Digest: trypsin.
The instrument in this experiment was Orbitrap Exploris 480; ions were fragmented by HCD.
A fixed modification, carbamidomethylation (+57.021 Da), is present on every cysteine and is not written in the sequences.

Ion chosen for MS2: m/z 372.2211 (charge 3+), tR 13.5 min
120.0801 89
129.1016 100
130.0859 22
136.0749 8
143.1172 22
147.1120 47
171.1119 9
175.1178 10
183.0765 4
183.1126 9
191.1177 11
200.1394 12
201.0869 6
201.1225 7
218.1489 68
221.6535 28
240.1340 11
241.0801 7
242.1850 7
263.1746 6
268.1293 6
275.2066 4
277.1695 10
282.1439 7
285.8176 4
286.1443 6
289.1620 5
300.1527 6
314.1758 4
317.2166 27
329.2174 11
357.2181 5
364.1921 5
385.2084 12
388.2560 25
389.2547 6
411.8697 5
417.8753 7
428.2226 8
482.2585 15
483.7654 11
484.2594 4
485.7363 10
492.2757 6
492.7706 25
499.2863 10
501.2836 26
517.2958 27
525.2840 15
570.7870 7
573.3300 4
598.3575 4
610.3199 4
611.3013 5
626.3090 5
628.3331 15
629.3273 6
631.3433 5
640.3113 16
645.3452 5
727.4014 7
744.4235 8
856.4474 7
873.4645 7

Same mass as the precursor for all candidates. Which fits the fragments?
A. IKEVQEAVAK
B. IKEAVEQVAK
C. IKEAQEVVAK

Option: A; peptide: IKEVQEAVAK. Totals of matched b and y ions: 11 for A, 7 for B and 7 for C.

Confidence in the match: very strong, 99%
Ion assignments: 147.1120 -> y1 | 218.1489 -> y2 | 317.2166 -> y3 | 388.2560 -> y4 | 517.2958 -> y5 | 744.4235 -> y7 | 873.4645 -> y8 | 501.2836 -> y9++ | 242.1850 -> b2 | 598.3575 -> b5 | 727.4014 -> b6 | 129.1016 -> y1-H2O | 130.0859 -> y1-NH3 | 200.1394 -> y2-H2O | 201.1225 -> y2-NH3 | 499.2863 -> y5-H2O | 628.3331 -> y6-NH3 | 314.1758 -> y6-H2O++ | 492.2757 -> y9-H2O++ | 492.7706 -> y9-NH3++ | 282.1439 -> int. EAV-H2O | 300.1527 -> int. EAV